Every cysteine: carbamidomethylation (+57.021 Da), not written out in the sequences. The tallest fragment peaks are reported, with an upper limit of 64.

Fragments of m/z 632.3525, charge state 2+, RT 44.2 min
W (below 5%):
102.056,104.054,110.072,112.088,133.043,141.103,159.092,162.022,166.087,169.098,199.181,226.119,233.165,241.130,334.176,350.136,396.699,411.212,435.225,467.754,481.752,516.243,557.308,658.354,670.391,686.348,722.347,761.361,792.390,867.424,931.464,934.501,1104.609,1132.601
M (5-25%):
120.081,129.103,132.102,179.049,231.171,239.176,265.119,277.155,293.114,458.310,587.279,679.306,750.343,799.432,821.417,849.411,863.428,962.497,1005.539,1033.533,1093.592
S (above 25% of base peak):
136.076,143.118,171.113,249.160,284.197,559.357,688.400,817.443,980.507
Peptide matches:
1) GLIYEETRAVL, confident, 99%
PTMs: none
Matched intensity: 75%
Backbone bonds with an ion: 9 of 10
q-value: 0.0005
Peak identities: y1 132.102, y2 231.171, y4 458.310, y5 559.357, y6 688.400, y7 817.443, y8 980.507, y9 1093.592, b2 171.113, b3 284.197, b8 962.497, b8^2+ 481.752, b9 1033.533, b10 1132.601, y6-H2O 670.391, y7-H2O 799.432, a2 143.118, a8 934.501, a9 1005.539, a10 1104.609, int(IY-CO) 249.160, int(YE-CO) 265.119, int(IY) 277.155, int(YE) 293.114, int(EETR) 516.243, imm(E) 102.056, imm(R-NH3) 112.088, imm(Y) 136.076

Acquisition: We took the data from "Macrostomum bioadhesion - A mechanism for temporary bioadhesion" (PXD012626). The origin of the sample is Macrostomum lignano. Digestion enzyme: Lys-N. MS/MS on Q Exactive, fragmentation by HCD.